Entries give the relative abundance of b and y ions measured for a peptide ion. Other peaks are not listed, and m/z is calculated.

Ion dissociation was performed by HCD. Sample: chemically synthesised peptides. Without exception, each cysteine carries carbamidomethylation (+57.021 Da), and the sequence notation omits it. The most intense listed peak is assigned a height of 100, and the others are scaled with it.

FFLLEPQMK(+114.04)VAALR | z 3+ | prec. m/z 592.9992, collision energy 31
(175.119 5%) y_1
(288.203 2%) y_2
(295.144 26%) b_2
(359.240 6%) y_3
(386.245 2%) y_6^2
(408.228 8%) b_3
(430.277 13%) y_4
(451.766 3%) y_7^2
(515.795 1%) y_8^2
(529.346 13%) y_5
(564.321 100%) y_9^2
(628.843 5%) y_10^2
(650.355 3%) b_5
(685.385 7%) y_11^2
(741.927 10%) y_12^2
(771.484 8%) y_6
(815.461 3%) y_13^2
(902.524 7%) y_7
(1030.583 2%) y_8
(1127.635 18%) y_9
(1256.678 2%) y_10

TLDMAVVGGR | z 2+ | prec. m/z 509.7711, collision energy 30
(175.119 2%) y_1
(215.139 22%) b_2
(232.140 1%) y_2
(289.162 10%) y_3
(330.166 27%) b_3
(388.230 20%) y_4
(461.206 1%) b_4
(487.299 26%) y_5
(532.244 3%) b_5
(558.336 32%) y_6
(631.312 1%) b_6
(689.376 25%) y_7
(787.402 1%) b_8
(804.403 100%) y_8
(917.487 2%) y_9

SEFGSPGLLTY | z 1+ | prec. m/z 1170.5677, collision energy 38
(182.081 21%) y_1
(217.082 100%) b_2
(283.129 65%) y_2
(364.150 28%) b_3
(396.213 8%) y_3
(421.172 20%) b_4
(508.204 13%) b_5
(662.278 8%) b_7
(663.371 38%) y_6
(775.362 6%) b_8

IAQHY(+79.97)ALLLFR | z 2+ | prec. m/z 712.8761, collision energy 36
(175.119 38%) y_1
(185.128 12%) b_2
(313.187 7%) b_3
(322.187 24%) y_2
(435.271 37%) y_3
(450.246 8%) b_4
(548.355 31%) y_4
(556.786 100%) y_8^2
(625.820 1%) b_10^2
(656.334 32%) y_10^2
(661.440 23%) y_5
(693.276 9%) b_5
(732.477 63%) y_6
(764.313 16%) b_6
(877.397 17%) b_7
(975.506 83%) y_7
(990.481 13%) b_8
(1103.565 3%) b_9
(1112.565 50%) y_8

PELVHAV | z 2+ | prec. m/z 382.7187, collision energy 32
(118.086 18%) y_1
(189.123 22%) y_2
(227.103 60%) b_2
(288.661 100%) b_5^2
(324.179 9%) b_6^2
(326.182 99%) y_3
(340.187 81%) b_3
(425.251 12%) y_4
(439.255 53%) b_4
(538.335 15%) y_5
(576.314 14%) b_5
(667.377 22%) y_6

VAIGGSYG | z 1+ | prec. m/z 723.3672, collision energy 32
(171.113 88%) b_2
(239.103 100%) y_2
(284.197 18%) b_3
(326.135 21%) y_3
(341.218 18%) b_4
(383.156 14%) y_4
(440.178 34%) y_5
(485.272 12%) b_6
(553.262 58%) y_6
(624.299 7%) y_7
(648.335 9%) b_7

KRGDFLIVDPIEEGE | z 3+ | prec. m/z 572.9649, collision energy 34
(148.060 91%) y_1
(205.082 100%) y_2
(285.203 1%) b_2
(334.124 9%) y_3
(359.206 12%) b_6^2
(415.748 20%) b_7^2
(457.252 7%) b_4
(463.167 3%) y_4
(465.282 7%) b_8^2
(522.795 55%) b_9^2
(571.322 24%) b_10^2
(604.320 4%) b_5
(627.864 16%) b_11^2
(673.304 3%) y_6
(692.385 17%) b_12^2
(717.404 19%) b_6
(756.906 4%) b_13^2
(785.417 2%) b_14^2
(830.488 16%) b_7
(929.557 14%) b_8
(1044.584 37%) b_9
(1141.636 2%) b_10
(1254.720 1%) b_11

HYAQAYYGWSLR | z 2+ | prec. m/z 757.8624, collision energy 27
(175.119 5%) y_1
(288.203 1%) y_2
(301.130 91%) b_2
(372.167 13%) b_3
(375.235 6%) y_3
(500.225 14%) b_4
(571.262 13%) b_5
(572.283 3%) y_9^2
(618.336 13%) y_5
(689.333 3%) y_11^2
(734.326 8%) b_6
(781.399 16%) y_6
(897.389 6%) b_7
(944.462 21%) y_7
(954.410 1%) b_8
(1015.500 27%) y_8
(1140.490 2%) b_9
(1143.558 26%) y_9
(1214.595 100%) y_10
(1377.659 27%) y_11

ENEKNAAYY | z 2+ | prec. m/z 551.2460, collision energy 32
(182.081 100%) y_1
(244.093 7%) b_2
(343.659 5%) b_6^2
(345.145 55%) y_2
(365.182 6%) y_6^2
(373.135 5%) b_3
(501.230 3%) b_4
(615.273 4%) b_5
(686.310 13%) b_6
(729.357 9%) y_6
(757.348 38%) b_7
(858.399 5%) y_7
(920.411 7%) b_8

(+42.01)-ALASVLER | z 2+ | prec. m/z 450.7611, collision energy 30
(175.119 9%) y_1
(227.139 53%) b_2
(298.176 17%) b_3
(302.177 1%) y_5^2
(304.162 7%) y_2
(394.237 2%) y_7^2
(417.246 24%) y_3
(516.314 20%) y_4
(603.346 100%) y_5
(674.383 72%) y_6
(787.467 5%) y_7

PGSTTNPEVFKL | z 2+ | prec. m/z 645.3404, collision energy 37
(132.102 4%) y_1
(155.081 87%) b_2
(242.114 48%) b_3
(260.197 100%) y_2
(343.161 15%) b_4
(407.265 41%) y_3
(444.209 11%) b_5
(506.334 18%) y_4
(558.252 88%) b_6
(635.376 4%) y_5
(655.305 6%) b_7
(732.429 61%) y_6
(784.347 47%) b_8
(846.472 12%) y_7
(883.416 24%) b_9
(947.520 8%) y_8
(1030.484 7%) b_10
(1048.567 7%) y_9
(1135.599 12%) y_10
(1192.621 26%) y_11

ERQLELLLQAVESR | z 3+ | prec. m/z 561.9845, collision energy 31
(175.119 4%) y_1
(245.635 3%) y_4^2
(262.151 26%) y_2
(286.151 1%) b_2
(328.672 5%) b_5^2
(345.182 5%) y_6^2
(385.214 15%) b_6^2
(391.194 22%) y_3
(401.725 5%) y_7^2
(414.210 2%) b_3
(441.756 18%) b_7^2
(490.262 50%) y_4
(498.298 8%) b_8^2
(527.294 5%) b_4
(561.299 100%) y_5
(597.846 6%) b_10^2
(656.336 35%) b_5
(689.358 95%) y_6
(769.420 81%) b_6
(802.442 40%) y_7
(882.504 96%) b_7
(915.526 6%) y_8
(995.588 23%) b_8
(1028.610 1%) y_9
(1123.647 2%) b_9
(1194.684 1%) b_10

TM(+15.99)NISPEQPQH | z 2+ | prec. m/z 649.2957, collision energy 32
(156.077 34%) y_1
(249.090 70%) b_2
(363.133 60%) b_3
(381.188 100%) y_3
(476.217 17%) b_4
(509.247 10%) y_4
(563.249 7%) b_5
(638.289 7%) y_5
(735.342 69%) y_6
(822.374 81%) y_7
(935.458 10%) y_8
(1049.501 27%) y_9